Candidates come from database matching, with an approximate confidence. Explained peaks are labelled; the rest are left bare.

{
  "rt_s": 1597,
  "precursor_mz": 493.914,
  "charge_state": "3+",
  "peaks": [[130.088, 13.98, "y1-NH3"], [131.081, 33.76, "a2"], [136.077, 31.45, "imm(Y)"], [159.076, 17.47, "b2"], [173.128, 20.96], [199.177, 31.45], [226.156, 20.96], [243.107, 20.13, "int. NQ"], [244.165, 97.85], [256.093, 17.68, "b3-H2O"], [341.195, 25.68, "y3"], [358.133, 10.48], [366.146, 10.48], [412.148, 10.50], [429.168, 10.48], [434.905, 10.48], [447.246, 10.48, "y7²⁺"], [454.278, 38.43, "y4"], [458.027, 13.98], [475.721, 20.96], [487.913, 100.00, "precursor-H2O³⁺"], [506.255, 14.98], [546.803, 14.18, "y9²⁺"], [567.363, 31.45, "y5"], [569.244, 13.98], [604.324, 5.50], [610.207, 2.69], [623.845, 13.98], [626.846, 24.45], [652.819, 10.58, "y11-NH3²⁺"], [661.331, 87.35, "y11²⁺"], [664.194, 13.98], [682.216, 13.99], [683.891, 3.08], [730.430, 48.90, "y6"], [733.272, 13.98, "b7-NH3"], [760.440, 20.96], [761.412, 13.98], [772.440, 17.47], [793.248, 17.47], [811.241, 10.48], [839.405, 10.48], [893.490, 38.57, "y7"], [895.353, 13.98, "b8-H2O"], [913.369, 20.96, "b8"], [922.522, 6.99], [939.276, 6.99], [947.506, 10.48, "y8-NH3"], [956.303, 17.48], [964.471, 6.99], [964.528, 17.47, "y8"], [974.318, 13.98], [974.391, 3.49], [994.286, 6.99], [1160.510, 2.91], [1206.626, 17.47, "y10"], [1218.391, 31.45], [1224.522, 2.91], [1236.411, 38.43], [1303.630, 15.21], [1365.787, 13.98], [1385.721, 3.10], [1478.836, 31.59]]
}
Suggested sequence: GTDNQAYYILGHK, 99%
Mods: none
Chemical formula: C66H98N18O21
Calculated monoisotopic mass: 1478.7154 Da
Matched intensity: 49%
Bond coverage: 9 of 12
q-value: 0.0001
Observed mass: 1478.720 Da

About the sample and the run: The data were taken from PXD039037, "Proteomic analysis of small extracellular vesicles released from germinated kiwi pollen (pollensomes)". The analysed material came from Actinidia chinensis. Extracellular vesicles (pollensomes) were isolated from the medium of kiwi pollen germinated in vitro and profiled by proteomics. The aim was to characterise the vesicle proteome and its markers such as ALIX homolog. The sample: material: extracellular vesicles from pollen; treatment: germinated pollen; medium: germination medium (10% sucrose, boric acid, calcium nitrate). Digested with trypsin. Instrument used: TripleTOF 6600.